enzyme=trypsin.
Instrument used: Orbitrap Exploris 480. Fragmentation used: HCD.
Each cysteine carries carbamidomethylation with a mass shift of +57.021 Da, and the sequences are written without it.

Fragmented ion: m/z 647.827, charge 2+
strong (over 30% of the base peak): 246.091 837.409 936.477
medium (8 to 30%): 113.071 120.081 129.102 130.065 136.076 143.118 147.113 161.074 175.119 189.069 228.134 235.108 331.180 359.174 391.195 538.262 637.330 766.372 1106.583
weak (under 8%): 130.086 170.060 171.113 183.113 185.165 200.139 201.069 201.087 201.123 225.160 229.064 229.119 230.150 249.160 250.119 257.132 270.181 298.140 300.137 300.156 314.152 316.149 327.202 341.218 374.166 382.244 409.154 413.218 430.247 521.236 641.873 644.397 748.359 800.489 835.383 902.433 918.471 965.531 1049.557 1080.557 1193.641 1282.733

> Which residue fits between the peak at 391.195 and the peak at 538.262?
The observed gap, 147.067, agrees with the residue mass of phenylalanine (F), 147.068.

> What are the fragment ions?
* 175.119 = y1+
* 391.195 = y3+
* 538.262 = y4+
* 637.330 = y5+
* 766.372 = y6+
* 837.409 = y7+
* 936.477 = y8+
* 1049.557 = y9+
* 1106.583 = y10+
* 189.069 = b2+
* 246.091 = b3+
* 359.174 = b4+
* 374.166 = y3-NH3+
* 521.236 = y4-NH3+
* 748.359 = y6-H2O+
* 918.471 = y8-H2O+
* 161.074 = a2+
* 331.180 = a4+
* 143.118 = int(GL-CO)
* 171.113 = int(GL)
* 201.087 = int(AE)
* 235.108 = int(FS)
* 270.181 = int(GLV)
* 300.156 = int(VAE)
* 341.218 = int(GLVA)
* 120.081 = immonium F

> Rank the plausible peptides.
* GMGLVAEVFSER [near certain, 99%]
Probable second peptide in the scan: LDSLTKPQGSLGVLEALAK (3+), giving y1+ 147.113, b2+ 229.119, b3+ 316.149, y6+ 644.397, y8+ 800.489, y13+ 1282.733